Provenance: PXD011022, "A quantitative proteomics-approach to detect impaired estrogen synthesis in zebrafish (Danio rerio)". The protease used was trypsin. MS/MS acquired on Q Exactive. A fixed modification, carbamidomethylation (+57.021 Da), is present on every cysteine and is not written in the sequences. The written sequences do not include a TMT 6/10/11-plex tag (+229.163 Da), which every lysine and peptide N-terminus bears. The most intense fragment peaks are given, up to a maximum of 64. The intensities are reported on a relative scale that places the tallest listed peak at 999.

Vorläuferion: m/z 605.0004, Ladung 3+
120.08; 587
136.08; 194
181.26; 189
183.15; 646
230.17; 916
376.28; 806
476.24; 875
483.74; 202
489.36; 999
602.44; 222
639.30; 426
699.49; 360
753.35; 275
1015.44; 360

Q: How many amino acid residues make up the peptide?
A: 11 residues long.

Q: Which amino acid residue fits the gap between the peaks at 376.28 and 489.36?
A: gap=113.08; residue=leucine or isoleucine (L/I); residue mass=113.08

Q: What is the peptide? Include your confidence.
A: MDYNFDVPIIK (0.99)

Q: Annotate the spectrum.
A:
ion	m/z
imm F	120.08
imm Y	136.08
intact tag	230.17
y1+	376.28
b2+	476.24
y2+	489.36
y3+	602.44
b3+	639.30
y4+	699.49
b4+	753.35
b6+	1015.44

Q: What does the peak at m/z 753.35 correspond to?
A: m/z 753.35 is identified as b4+, representing the first 4 residues (MDYN), charge 1+.